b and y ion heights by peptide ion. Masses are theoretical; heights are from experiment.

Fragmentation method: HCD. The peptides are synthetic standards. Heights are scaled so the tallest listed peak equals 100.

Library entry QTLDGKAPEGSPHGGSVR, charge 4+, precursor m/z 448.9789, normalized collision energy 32
175.119 19 y1+
306.664 18 y6++
355.191 36 y7++
360.512 48 y11+++
418.241 9 y4+
427.217 19 y9++
440.218 23 b13+++
445.897 13 y14+++
475.262 42 y5+
484.239 21 y15+++
491.739 21 y10++
521.934 12 y16+++
540.265 100 y11++
540.266 100 b17+++
575.784 27 y12++
612.321 12 y6+
709.374 37 y7+
853.427 14 y9+
982.470 11 y10+

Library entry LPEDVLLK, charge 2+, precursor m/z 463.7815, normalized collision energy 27
147.113 4 y1+
211.144 3 b2+
260.197 2 y2+
340.187 1 b3+
358.713 1 y6++
373.281 1 y3+
407.239 100 y7++
455.214 1 b4+
472.349 2 y4+
554.282 4 b5+
587.376 4 y5+
667.366 3 b6+
716.419 12 y6+
780.450 1 b7+
813.472 24 y7+

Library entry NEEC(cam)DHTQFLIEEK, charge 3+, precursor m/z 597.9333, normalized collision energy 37
147.113 83 y1+
244.093 37 b2+
259.645 3 y4++
276.155 98 y2+
316.187 3 y5++
373.135 7 b3+
405.198 62 y3+
518.282 100 y4+
572.803 16 y9++
630.317 4 y10++
631.366 49 y5+
710.332 25 y11++
774.854 7 y12++
778.435 41 y6+
839.375 3 y13++
886.300 3 b7+
906.493 13 y7+
1007.541 25 y8+
1161.427 6 b9+

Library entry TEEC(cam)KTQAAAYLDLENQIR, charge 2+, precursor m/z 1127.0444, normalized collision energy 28
175.119 20 y1+
231.098 10 b2+
288.203 5 y2+
360.140 10 b3+
520.171 33 b4+
530.305 35 y4+
648.266 38 b5+
659.347 25 y5+
749.313 43 b6+
772.431 75 y6+
867.463 29 y15++
877.372 44 b7+
887.458 65 y7+
947.478 62 y16++
948.409 58 b8+
1000.542 56 y8+
1011.999 53 y17++
1019.446 42 b9+
1090.483 43 b10+
1163.605 79 y9+
1234.643 98 y10+
1253.547 23 b11+
1305.680 100 y11+
1366.631 20 b12+
1376.717 66 y12+
1481.658 28 b13+
1504.775 29 y13+
1594.742 6 b14+
1605.823 42 y14+

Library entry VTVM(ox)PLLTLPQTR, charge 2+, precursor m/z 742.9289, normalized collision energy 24
175.119 1 y1+
201.123 4 b2+
276.167 1 y2+
300.192 12 b3+
404.225 1 y3+
447.227 41 b4+
501.278 27 y4+
519.819 15 y9++
544.280 1 b5+
593.337 35 y10++
614.362 9 y5+
642.871 9 y11++
657.364 4 b6+
693.395 3 y12++
715.410 27 y6+
770.448 5 b7+
828.494 13 y7+
871.496 2 b8+
941.578 4 y8+
984.580 2 b9+
1038.631 100 y9+
1185.666 9 y10+
1209.691 1 b11+
1284.734 2 y11+
1385.782 1 y12+

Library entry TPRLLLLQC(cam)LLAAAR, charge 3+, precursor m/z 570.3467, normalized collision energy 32
175.119 13 y1+
246.156 9 y2+
317.193 22 y3+
347.734 7 b6++
387.718 2 y7++
388.230 71 y4+
404.276 8 b7++
468.293 13 b4+
468.305 13 b8++
501.314 100 y5+
548.321 15 b9++
581.377 25 b5+
604.863 2 b10++
614.398 54 y6+
694.461 84 b6+
774.429 83 y7+
807.545 52 b7+
902.488 30 y8+
935.604 33 b8+
1015.572 4 y9+
1095.634 14 b9+
1208.718 5 b10+

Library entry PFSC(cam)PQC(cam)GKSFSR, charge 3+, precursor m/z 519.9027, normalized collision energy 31
175.119 13 y1+
245.128 25 b2+
262.151 4 y2+
332.160 7 b3+
409.219 5 y3+
421.203 5 y7++
485.232 5 y8++
492.191 8 b4+
496.251 23 y4+
533.759 100 y9++
613.774 32 y10++
624.346 6 y5+
648.779 6 b11++
657.290 81 y11++
681.368 18 y6+
692.295 2 b12++
717.302 2 b6+
730.824 61 y12++
841.398 19 y7+
969.457 5 y8+
1066.510 38 y9+
1226.541 1 y10+

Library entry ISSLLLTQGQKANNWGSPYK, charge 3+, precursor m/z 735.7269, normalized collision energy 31
147.113 15 y1+
201.123 69 b2+
288.155 38 b3+
310.176 8 y2+
401.239 48 b4+
407.229 64 y3+
494.261 13 y4+
514.324 20 b5+
551.282 26 y5+
582.793 7 y10++
675.333 20 y12++
737.362 12 y6+
739.363 19 y13++
789.887 100 y14++
846.429 93 y15++
851.405 13 y7+
902.971 68 y16++
959.513 19 y17++
965.448 13 y8+
1003.029 59 y18++
1036.485 26 y9+
1046.545 72 y19++
1164.580 14 y10+
1292.638 4 y11+
1349.660 18 y12+
1477.718 5 y13+
1578.766 8 y14+

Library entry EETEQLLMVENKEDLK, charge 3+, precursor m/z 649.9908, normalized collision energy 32
147.113 68 y1+
259.092 27 b2+
260.197 100 y2+
373.706 7 y6++
375.224 13 y3+
438.227 5 y7++
487.761 22 y8++
504.266 14 y4+
553.282 50 y9++
609.824 46 y10++
632.361 15 y5+
666.366 38 y11++
730.395 27 y12++
746.404 27 y6+
794.916 15 y13++
845.440 23 y14++
875.447 51 y7+
901.430 4 b15++
909.961 5 y15++
974.515 61 y8+
1073.518 14 b9+
1105.556 53 y9+
1218.640 27 y10+
1331.724 10 y11+

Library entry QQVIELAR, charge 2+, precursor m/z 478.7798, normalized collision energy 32
175.119 21 y1+
246.156 14 y2+
257.124 12 b2+
301.187 3 y5++
350.721 1 y6++
356.193 3 b3+
359.240 38 y3+
414.751 1 y7++
488.283 93 y4+
601.367 100 y5+
700.435 93 y6+
711.404 1 b6+
782.441 1 b7+
828.494 6 y7+